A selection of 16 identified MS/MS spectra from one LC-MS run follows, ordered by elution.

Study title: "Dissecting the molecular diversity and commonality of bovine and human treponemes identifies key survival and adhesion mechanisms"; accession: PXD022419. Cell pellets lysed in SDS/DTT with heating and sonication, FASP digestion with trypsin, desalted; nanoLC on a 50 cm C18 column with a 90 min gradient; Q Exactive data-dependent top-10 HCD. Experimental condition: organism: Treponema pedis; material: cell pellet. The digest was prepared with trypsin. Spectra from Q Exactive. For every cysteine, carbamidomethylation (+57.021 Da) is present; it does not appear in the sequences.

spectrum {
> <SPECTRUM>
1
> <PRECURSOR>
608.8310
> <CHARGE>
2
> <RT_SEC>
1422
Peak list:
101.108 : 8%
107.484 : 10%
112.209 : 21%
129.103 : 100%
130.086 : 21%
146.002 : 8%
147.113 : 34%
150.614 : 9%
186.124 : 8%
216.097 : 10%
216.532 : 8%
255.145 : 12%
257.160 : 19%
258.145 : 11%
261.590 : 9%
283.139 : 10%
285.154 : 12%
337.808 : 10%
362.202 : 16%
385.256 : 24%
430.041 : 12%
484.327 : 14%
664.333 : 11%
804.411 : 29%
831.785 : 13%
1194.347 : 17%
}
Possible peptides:
#1 KGNIVVDESQK	fairly confident, 90%
Ion assignments:
| m/z | ion |
|---|---|
| 101.108 | a1 |
| 129.103 | y1-H2O |
| 130.086 | y1-NH3 |
| 147.113 | y1 |
| 186.124 | b2 |
| 257.160 | y2-H2O |
| 258.145 | y2-NH3 |
| 283.139 | b3-NH3 |
| 285.154 | internal GNI |
| 362.202 | y3 |
| 804.411 | y7 |

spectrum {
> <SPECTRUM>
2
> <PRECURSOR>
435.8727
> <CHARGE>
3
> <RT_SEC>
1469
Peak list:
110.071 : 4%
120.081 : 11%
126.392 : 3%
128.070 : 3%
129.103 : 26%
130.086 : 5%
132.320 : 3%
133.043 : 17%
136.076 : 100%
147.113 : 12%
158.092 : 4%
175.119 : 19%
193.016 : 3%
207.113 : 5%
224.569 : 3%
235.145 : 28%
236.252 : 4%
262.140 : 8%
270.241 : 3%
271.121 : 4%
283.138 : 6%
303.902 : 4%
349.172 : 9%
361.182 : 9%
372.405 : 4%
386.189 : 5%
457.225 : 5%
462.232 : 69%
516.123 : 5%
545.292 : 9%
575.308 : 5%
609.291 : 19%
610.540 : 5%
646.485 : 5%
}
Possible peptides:
#1 KCPANCITGER	confident, 99%
Ion assignments:
| m/z | ion |
|---|---|
| 133.043 | imm. C(cam) |
| 158.092 | y1-NH3 |
| 175.119 | y1 |
| 271.121 | b2-H2O |
| 283.138 | internal PAN |
| 361.182 | y3 |
| 386.189 | b3 |
| 457.225 | b4 |
| 462.232 | y4 |
| 575.308 | y5 |

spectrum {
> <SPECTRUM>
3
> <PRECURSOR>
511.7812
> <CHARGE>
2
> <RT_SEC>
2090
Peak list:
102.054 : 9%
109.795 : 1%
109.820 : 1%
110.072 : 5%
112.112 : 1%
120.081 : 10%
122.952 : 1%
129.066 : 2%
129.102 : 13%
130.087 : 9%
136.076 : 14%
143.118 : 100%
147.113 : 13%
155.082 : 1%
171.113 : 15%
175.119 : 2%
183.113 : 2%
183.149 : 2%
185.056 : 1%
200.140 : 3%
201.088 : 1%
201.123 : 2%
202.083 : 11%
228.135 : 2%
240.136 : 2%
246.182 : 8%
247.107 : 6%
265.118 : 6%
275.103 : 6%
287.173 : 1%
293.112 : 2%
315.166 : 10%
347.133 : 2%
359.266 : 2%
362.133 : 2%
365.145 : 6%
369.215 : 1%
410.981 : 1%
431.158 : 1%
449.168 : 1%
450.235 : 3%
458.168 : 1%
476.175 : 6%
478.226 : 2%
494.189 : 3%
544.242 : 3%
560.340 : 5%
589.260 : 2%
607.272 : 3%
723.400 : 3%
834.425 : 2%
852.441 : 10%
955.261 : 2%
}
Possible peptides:
#1 GIEYSNIVK	confident, 99%
Ion assignments:
| m/z | ion |
|---|---|
| 102.054 | imm. E |
| 129.102 | y1-H2O |
| 130.087 | y1-NH3 |
| 136.076 | imm. Y |
| 143.118 | a2 |
| 147.113 | y1 |
| 171.113 | b2 |
| 200.140 | internal NI-CO |
| 202.083 | internal SN |
| 228.135 | internal NI |
| 246.182 | y2 |
| 265.118 | internal EY-CO |
| 275.103 | internal EY-H2O |
| 293.112 | internal EY |
| 315.166 | internal SNI |
| 347.133 | internal YSN-H2O |
| 359.266 | y3 |
| 365.145 | internal YSN |
| 494.189 | internal EYSN |
| 560.340 | y5 |
| 723.400 | y6 |
| 852.441 | y7 |

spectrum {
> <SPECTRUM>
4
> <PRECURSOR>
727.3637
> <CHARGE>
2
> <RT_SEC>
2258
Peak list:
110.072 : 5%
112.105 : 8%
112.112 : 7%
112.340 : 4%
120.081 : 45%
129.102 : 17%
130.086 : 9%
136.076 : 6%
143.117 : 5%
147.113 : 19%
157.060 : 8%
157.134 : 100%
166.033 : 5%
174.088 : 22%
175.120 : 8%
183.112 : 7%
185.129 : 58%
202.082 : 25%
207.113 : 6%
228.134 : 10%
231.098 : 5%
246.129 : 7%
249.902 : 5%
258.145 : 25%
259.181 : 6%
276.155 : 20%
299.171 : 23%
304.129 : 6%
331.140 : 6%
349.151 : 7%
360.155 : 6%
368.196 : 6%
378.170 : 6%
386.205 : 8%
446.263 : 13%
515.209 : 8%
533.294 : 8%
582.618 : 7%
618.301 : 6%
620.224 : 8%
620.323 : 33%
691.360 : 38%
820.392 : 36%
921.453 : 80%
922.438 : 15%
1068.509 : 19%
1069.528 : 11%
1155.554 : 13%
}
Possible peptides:
#1 ALNSFTEASSGIEK	confident, 99%
Ion assignments:
| m/z | ion |
|---|---|
| 120.081 | imm. F |
| 129.102 | y1-H2O |
| 130.086 | y1-NH3 |
| 147.113 | y1 |
| 157.134 | a2 |
| 174.088 | internal NS-CO |
| 185.129 | b2 |
| 202.082 | internal NS |
| 228.134 | internal LN |
| 231.098 | internal TE |
| 258.145 | y2-H2O |
| 276.155 | y2 |
| 299.171 | b3 |
| 331.140 | internal NSF-H2O |
| 349.151 | internal NSF |
| 368.196 | b4-H2O |
| 386.205 | b4 |
| 446.263 | y4 |
| 533.294 | y5 |
| 620.323 | y6 |
| 691.360 | y7 |
| 921.453 | y9 |
| 1068.509 | y10 |
| 1155.554 | y11 |

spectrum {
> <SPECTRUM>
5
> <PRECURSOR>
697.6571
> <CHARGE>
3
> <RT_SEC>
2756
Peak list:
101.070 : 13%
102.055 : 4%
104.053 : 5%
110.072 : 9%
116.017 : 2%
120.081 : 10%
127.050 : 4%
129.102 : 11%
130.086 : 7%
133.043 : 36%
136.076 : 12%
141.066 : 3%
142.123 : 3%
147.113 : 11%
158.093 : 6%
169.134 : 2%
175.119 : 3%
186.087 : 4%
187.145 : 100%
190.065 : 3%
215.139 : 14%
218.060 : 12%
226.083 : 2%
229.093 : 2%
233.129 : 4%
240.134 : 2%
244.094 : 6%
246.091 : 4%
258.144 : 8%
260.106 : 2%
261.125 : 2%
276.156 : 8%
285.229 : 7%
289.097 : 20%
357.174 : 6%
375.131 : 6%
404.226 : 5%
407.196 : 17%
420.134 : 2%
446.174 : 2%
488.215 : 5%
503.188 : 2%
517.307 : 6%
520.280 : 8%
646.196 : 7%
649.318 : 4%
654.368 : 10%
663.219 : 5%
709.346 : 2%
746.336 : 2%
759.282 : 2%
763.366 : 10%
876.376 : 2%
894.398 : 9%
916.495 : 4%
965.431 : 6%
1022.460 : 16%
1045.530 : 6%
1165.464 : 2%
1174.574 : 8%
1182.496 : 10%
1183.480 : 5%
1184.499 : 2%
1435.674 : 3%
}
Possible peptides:
#1 NAENNNPYEEYVHLAASR	fairly confident, 90%
Ion assignments:
| m/z | ion |
|---|---|
| 102.055 | imm. E |
| 110.072 | imm. H |
| 136.076 | imm. Y |
| 158.093 | a2 |
| 175.119 | y1 |
| 186.087 | b2 |
| 404.226 | y4 |
| 517.307 | y5 |
| 654.368 | y6 |
| 709.346 | y12-NH3^2 |
| 916.495 | y8 |
| 1045.530 | y9 |
| 1174.574 | y10 |

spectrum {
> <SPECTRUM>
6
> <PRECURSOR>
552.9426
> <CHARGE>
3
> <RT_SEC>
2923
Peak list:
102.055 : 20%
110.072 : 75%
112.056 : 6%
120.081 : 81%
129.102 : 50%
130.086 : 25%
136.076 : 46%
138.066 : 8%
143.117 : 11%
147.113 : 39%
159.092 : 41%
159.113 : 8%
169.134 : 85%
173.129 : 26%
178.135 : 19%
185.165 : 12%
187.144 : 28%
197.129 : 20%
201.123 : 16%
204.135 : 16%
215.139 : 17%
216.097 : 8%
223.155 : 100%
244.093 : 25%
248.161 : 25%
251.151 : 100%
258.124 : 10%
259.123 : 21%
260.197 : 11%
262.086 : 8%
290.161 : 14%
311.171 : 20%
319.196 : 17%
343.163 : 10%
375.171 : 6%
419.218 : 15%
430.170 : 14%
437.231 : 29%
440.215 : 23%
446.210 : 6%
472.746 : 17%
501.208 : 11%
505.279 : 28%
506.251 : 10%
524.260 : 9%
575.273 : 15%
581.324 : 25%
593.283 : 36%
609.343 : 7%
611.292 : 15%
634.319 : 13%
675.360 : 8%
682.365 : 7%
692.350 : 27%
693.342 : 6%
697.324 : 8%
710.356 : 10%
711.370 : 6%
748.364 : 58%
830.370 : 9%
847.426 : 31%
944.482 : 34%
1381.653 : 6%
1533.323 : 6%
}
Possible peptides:
#1 KPVM[Oxidation]GGEDFAWYLK	fairly confident, 90%
Ion assignments:
| m/z | ion |
|---|---|
| 102.055 | imm. E |
| 120.081 | imm. F |
| 129.102 | y1-H2O |
| 130.086 | y1-NH3 |
| 136.076 | imm. Y |
| 147.113 | y1 |
| 159.092 | imm. W |
| 244.093 | internal GGE |
| 260.197 | y2 |
| 262.086 | internal M[Oxidation]GG |
| 593.283 | y10^2 |
| 609.343 | y4 |
| 830.370 | b8 |

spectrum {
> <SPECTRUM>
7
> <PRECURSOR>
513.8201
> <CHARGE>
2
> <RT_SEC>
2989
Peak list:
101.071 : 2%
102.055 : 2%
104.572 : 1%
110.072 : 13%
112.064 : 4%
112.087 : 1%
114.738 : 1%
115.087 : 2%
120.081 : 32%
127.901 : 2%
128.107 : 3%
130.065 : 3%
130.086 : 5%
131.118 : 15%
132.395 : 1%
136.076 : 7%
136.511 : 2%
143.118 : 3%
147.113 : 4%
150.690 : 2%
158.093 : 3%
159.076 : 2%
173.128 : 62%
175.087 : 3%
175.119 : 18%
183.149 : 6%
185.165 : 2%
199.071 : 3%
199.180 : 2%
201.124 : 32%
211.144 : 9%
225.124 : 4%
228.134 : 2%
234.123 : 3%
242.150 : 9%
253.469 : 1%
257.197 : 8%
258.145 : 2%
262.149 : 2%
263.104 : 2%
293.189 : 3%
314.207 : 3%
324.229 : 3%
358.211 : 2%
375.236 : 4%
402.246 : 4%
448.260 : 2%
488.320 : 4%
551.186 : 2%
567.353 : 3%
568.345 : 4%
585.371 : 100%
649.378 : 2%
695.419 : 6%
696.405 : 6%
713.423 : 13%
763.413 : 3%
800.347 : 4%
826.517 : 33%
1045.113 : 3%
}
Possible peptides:
#1 SILQPLLSR	confident, 99%
Ion assignments:
| m/z | ion |
|---|---|
| 101.071 | imm. Q |
| 112.087 | imm. R-NH3 |
| 158.093 | y1-NH3 |
| 173.128 | a2 |
| 175.119 | y1 |
| 183.149 | internal PL-CO |
| 201.124 | b2 |
| 211.144 | internal PL |
| 242.150 | internal LQ |
| 262.149 | y2 |
| 293.189 | y5^2 |
| 314.207 | b3 |
| 324.229 | internal PLL |
| 358.211 | y3-NH3 |
| 375.236 | y3 |
| 488.320 | y4 |
| 567.353 | y5-H2O |
| 568.345 | y5-NH3 |
| 585.371 | y5 |
| 695.419 | y6-H2O |
| 696.405 | y6-NH3 |
| 713.423 | y6 |
| 826.517 | y7 |

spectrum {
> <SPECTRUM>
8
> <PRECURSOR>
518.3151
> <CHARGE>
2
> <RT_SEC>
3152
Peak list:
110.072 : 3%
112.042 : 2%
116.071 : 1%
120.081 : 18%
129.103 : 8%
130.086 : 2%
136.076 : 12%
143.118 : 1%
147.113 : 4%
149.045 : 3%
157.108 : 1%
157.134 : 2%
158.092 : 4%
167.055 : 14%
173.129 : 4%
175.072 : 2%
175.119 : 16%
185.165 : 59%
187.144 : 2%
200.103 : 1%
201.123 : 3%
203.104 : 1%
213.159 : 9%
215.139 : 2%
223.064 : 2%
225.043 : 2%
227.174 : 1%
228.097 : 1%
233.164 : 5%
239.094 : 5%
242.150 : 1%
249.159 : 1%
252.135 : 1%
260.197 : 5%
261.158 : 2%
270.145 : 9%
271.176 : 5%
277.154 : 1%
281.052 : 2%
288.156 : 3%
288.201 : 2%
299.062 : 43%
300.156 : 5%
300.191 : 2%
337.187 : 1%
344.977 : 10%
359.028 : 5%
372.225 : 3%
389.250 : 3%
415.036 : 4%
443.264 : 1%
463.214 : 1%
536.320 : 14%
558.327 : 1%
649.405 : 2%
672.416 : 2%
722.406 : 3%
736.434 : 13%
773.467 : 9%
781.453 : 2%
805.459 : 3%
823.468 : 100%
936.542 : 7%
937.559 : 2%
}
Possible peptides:
#1 VISSLFTLR	confident, 99%
Ion assignments:
| m/z | ion |
|---|---|
| 120.081 | imm. F |
| 157.108 | y1-H2O |
| 158.092 | y1-NH3 |
| 173.129 | internal IS-CO |
| 175.072 | internal SS |
| 175.119 | y1 |
| 185.165 | a2 |
| 187.144 | internal TL-CO |
| 201.123 | internal IS |
| 213.159 | b2 |
| 215.139 | internal TL |
| 233.164 | internal LF-CO |
| 261.158 | internal LF |
| 270.145 | internal ISS-H2O |
| 271.176 | y2-NH3 |
| 288.156 | internal ISS |
| 288.201 | y2 |
| 300.191 | b3 |
| 372.225 | y3-NH3 |
| 389.250 | y3 |
| 536.320 | y4 |
| 649.405 | y5 |
| 736.434 | y6 |
| 805.459 | y7-H2O |
| 823.468 | y7 |
| 936.542 | y8 |

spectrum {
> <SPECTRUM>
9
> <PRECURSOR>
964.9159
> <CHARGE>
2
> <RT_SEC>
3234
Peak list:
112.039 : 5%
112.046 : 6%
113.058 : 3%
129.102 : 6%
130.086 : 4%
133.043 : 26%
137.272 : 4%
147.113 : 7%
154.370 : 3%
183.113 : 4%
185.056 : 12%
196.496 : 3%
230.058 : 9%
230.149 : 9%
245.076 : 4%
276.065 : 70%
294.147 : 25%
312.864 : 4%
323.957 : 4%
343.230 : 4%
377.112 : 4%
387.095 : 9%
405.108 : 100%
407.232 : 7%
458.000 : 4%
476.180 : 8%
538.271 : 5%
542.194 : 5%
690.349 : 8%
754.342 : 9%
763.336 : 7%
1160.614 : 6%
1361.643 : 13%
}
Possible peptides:
#1 CDEVCGGGLNISEMIM[Oxidation]K	fairly confident, 90%
Ion assignments:
| m/z | ion |
|---|---|
| 129.102 | y1-H2O |
| 130.086 | y1-NH3 |
| 133.043 | a1 |
| 147.113 | y1 |
| 230.149 | y2-CH4SO |
| 245.076 | internal DE |
| 276.065 | b2 |
| 294.147 | y2 |
| 377.112 | a3 |
| 387.095 | b3-H2O |
| 405.108 | b3 |
| 407.232 | y3 |
| 538.271 | y4 |
| 690.349 | y6-CH4SO |
| 754.342 | y6 |

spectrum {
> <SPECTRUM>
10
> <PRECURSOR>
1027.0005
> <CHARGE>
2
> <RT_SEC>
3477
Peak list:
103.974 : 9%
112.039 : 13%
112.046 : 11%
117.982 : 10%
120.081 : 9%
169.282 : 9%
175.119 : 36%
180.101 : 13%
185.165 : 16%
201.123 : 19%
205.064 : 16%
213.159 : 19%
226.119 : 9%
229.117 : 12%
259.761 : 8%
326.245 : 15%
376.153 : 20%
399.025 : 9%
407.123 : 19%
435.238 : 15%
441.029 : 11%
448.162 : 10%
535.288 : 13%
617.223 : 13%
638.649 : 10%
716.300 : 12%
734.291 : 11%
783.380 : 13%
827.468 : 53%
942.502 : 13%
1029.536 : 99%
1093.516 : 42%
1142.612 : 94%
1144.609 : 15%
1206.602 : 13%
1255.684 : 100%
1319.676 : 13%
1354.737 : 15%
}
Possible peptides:
#1 DLM[Oxidation]GSDVLISDQSLQIM[Oxidation]R	fairly confident, 90%
Ion assignments:
| m/z | ion |
|---|---|
| 175.119 | y1 |
| 201.123 | a2 |
| 229.117 | b2 |
| 376.153 | b3 |
| 407.123 | internal M[Oxidation]GSD |
| 435.238 | y3 |
| 617.223 | b6-H2O |
| 716.300 | b7-H2O |
| 734.291 | b7 |
| 783.380 | b8-CH4SO |
| 827.468 | y7-CH4SO |
| 1093.516 | y9 |
| 1142.612 | y10-CH4SO |
| 1206.602 | y10 |
| 1255.684 | y11-CH4SO |
| 1319.676 | y11 |

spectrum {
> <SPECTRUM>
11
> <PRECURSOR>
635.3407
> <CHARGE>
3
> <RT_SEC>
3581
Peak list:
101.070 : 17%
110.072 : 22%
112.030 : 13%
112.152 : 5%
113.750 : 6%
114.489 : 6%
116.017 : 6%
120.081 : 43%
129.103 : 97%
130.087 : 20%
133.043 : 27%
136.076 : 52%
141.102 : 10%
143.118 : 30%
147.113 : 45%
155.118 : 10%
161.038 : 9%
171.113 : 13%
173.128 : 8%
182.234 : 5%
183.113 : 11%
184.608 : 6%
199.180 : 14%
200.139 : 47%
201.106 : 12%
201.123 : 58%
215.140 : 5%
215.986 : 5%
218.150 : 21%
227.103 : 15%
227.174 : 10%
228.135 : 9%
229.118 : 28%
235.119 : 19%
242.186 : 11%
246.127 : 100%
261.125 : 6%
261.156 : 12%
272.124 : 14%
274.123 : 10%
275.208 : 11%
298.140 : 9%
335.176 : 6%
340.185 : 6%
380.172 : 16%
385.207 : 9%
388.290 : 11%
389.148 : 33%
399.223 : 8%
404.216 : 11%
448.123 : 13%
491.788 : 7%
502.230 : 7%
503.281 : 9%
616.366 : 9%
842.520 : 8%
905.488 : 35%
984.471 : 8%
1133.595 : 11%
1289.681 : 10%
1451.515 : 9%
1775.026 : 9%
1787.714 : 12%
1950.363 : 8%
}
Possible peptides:
#1 CIDLLGVDISDDTVLKK	confident, 99%
Ion assignments:
| m/z | ion |
|---|---|
| 129.103 | y1-H2O |
| 130.087 | y1-NH3 |
| 133.043 | a1 |
| 147.113 | y1 |
| 246.127 | a2 |
| 272.124 | internal GVD |
| 274.123 | b2 |
| 275.208 | y2 |
| 385.207 | internal LGVD |
| 388.290 | y3 |
| 389.148 | b3 |
| 399.223 | internal DLLG |
| 502.230 | b4 |
| 905.488 | y8 |
| 1133.595 | y10 |
| 1289.681 | y12 |

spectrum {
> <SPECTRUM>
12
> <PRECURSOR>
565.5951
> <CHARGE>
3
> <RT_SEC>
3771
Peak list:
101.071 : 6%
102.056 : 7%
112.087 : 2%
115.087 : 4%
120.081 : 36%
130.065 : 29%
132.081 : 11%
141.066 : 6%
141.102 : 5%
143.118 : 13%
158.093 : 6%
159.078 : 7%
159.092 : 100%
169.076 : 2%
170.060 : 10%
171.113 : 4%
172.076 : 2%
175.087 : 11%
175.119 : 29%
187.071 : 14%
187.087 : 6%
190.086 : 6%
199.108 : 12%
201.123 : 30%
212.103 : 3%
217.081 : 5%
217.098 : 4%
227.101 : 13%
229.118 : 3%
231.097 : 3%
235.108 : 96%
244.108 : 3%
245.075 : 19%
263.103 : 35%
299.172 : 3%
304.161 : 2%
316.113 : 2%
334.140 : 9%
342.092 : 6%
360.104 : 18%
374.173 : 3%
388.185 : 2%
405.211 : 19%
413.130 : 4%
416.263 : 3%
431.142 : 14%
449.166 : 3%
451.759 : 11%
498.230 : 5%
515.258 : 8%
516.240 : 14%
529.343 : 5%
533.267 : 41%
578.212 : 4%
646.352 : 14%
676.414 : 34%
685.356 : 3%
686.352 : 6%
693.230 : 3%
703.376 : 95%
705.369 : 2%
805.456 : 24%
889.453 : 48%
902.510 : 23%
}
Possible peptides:
#1 DFADEDIWGIQTER	confident, 99%
Ion assignments:
| m/z | ion |
|---|---|
| 101.071 | imm. Q |
| 102.056 | imm. E |
| 112.087 | imm. R-NH3 |
| 120.081 | imm. F |
| 143.118 | internal GI-CO |
| 158.093 | y1-NH3 |
| 159.078 | internal AD-CO |
| 159.092 | imm. W |
| 171.113 | internal GI |
| 175.119 | y1 |
| 187.071 | internal AD |
| 217.081 | internal DE-CO |
| 231.097 | internal TE |
| 235.108 | a2 |
| 244.108 | internal WG |
| 245.075 | internal DE |
| 263.103 | b2 |
| 299.172 | internal GIQ |
| 304.161 | y2 |
| 316.113 | internal ADE |
| 334.140 | b3 |
| 342.092 | internal DED-H2O |
| 360.104 | internal DED |
| 388.185 | y3-NH3 |
| 405.211 | y3 |
| 431.142 | internal ADED |
| 449.166 | b4 |
| 515.258 | y4-H2O |
| 516.240 | y4-NH3 |
| 533.267 | y4 |
| 578.212 | b5 |
| 646.352 | y5 |
| 685.356 | y6-H2O |
| 686.352 | y6-NH3 |
| 693.230 | b6 |
| 703.376 | y6 |
| 889.453 | y7 |
Looks chimeric with: DIPEFLQLR, 2+, precursor 565.81. Ions: b2 229.118, y3 416.263, y4 529.343, y5 676.414, y6 805.456, y7 902.510

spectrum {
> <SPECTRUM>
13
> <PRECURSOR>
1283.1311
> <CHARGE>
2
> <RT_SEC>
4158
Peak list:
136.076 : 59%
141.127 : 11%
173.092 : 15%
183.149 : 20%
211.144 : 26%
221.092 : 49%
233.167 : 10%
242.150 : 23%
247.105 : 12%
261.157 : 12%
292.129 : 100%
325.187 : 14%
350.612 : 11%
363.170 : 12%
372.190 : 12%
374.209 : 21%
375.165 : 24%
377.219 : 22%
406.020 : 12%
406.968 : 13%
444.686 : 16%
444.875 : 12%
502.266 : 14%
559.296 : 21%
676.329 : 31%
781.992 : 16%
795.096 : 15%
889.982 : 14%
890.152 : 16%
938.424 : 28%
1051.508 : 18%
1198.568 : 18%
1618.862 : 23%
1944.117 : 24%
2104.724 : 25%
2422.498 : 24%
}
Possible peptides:
#1 YGALATPIYQTSTFIFDSAEQGGK	fairly confident, 90%
Ion assignments:
| m/z | ion |
|---|---|
| 136.076 | imm. Y |
| 173.092 | internal AT |
| 183.149 | internal PI-CO |
| 211.144 | internal PI |
| 221.092 | b2 |
| 242.150 | internal GAL |
| 261.157 | y3 |
| 292.129 | b3 |
| 372.190 | y4-NH3 |
| 374.209 | internal PIY |
| 502.266 | internal PIYQ |
| 559.296 | b6-H2O |
| 676.329 | y7 |
| 938.424 | y9 |
| 1051.508 | y10 |
| 1198.568 | y11 |

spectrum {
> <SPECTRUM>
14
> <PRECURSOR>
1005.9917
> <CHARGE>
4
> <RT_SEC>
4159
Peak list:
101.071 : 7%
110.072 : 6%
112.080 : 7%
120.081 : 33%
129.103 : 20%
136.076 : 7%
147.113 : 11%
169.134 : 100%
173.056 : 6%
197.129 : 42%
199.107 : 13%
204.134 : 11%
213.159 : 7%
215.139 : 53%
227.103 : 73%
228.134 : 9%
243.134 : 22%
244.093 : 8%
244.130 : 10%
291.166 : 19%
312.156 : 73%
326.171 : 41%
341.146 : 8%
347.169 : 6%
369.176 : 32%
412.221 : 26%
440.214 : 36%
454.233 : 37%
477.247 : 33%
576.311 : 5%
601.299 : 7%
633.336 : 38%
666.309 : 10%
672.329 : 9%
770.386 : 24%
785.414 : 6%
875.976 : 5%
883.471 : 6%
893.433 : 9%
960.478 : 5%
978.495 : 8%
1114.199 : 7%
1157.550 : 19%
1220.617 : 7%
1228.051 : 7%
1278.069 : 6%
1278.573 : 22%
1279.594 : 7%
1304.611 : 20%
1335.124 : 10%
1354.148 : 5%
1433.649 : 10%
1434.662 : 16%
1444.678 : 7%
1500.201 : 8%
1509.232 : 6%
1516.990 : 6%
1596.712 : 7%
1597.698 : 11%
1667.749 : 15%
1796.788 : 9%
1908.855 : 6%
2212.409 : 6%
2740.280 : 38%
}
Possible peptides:
#1 ELPVDGAPEVQFAITSDDKVIEAYEFCNLHGVWSGK	fairly confident, 90%
Ion assignments:
| m/z | ion |
|---|---|
| 101.071 | imm. Q |
| 110.072 | imm. H |
| 120.081 | imm. F |
| 129.103 | y1-H2O |
| 136.076 | imm. Y |
| 147.113 | y1 |
| 204.134 | y2 |
| 215.139 | a2 |
| 243.134 | b2 |
| 244.093 | internal DGA |
| 291.166 | y3 |
| 312.156 | internal PVD |
| 326.171 | internal PEV |
| 341.146 | internal DGAP |
| 347.169 | internal QFA |
| 369.176 | internal PVDG |
| 440.214 | internal PVDGA |
| 477.247 | y4 |
| 576.311 | y5 |
| 601.299 | internal PEVQF |
| 633.336 | y6 |
| 672.329 | internal PEVQFA |
| 770.386 | y7 |
| 883.471 | y8 |
| 1157.550 | y10 |
| 1278.069 | y22^2 |
| 1304.611 | y11 |
| 1433.649 | y12 |
| 1434.662 | y25-H2O^2 |
| 1596.712 | y13 |
| 1667.749 | y14 |
| 1796.788 | y15 |

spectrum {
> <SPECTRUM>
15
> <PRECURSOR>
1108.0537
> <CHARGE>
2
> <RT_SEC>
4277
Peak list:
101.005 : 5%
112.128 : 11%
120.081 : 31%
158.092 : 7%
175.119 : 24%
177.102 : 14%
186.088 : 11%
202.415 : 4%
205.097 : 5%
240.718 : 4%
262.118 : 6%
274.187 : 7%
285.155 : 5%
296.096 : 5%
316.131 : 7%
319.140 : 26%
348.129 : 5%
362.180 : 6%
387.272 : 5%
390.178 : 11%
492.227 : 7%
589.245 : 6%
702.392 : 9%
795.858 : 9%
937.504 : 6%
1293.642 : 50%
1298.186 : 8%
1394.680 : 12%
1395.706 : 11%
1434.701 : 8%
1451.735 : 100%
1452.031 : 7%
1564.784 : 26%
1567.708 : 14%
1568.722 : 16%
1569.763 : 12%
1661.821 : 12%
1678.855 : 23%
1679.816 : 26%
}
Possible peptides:
#1 GFNAFNLGTGQGYSVWEIVR	confident, 99%
Ion assignments:
| m/z | ion |
|---|---|
| 120.081 | imm. F |
| 158.092 | y1-NH3 |
| 175.119 | y1 |
| 177.102 | a2 |
| 186.088 | internal NA |
| 205.097 | b2 |
| 262.118 | internal FN |
| 274.187 | y2 |
| 285.155 | internal NLG |
| 316.131 | internal WE |
| 319.140 | b3 |
| 362.180 | a4 |
| 387.272 | y3 |
| 390.178 | b4 |
| 702.392 | y5 |
| 1293.642 | y11 |
| 1434.701 | y13-NH3 |
| 1451.735 | y13 |
| 1564.784 | y14 |
| 1661.821 | y15-NH3 |
| 1678.855 | y15 |

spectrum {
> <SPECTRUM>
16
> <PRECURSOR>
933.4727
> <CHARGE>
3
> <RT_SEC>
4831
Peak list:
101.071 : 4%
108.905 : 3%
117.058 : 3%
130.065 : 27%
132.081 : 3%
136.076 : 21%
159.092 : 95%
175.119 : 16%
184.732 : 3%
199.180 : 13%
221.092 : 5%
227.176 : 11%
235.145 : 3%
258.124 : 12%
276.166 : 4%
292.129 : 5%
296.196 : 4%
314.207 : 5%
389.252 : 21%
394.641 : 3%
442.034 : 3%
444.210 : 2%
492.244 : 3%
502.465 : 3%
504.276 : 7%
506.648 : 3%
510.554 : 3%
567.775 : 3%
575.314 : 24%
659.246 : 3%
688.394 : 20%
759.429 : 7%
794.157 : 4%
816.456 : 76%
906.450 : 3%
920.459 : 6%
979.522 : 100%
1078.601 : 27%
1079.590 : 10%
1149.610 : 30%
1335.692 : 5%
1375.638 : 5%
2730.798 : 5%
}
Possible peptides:
#1 LISYQSLDVDGGGSAWAVYGALADLTR	confident, 99%
Ion assignments:
| m/z | ion |
|---|---|
| 101.071 | imm. Q |
| 136.076 | imm. Y |
| 159.092 | imm. W |
| 175.119 | y1 |
| 199.180 | a2 |
| 221.092 | internal YG |
| 227.176 | b2 |
| 258.124 | internal AW |
| 276.166 | y2 |
| 292.129 | internal YQ |
| 296.196 | b3-H2O |
| 314.207 | b3 |
| 389.252 | y3 |
| 444.210 | internal QSLD |
| 492.244 | internal ISYQ |
| 504.276 | y4 |
| 575.314 | y5 |
| 688.394 | y6 |
| 759.429 | y7 |
| 816.456 | y8 |
| 920.459 | b8 |
| 979.522 | y9 |
| 1078.601 | y10 |
| 1149.610 | y11 |
| 1335.692 | y12 |
| 1375.638 | b14-NH3 |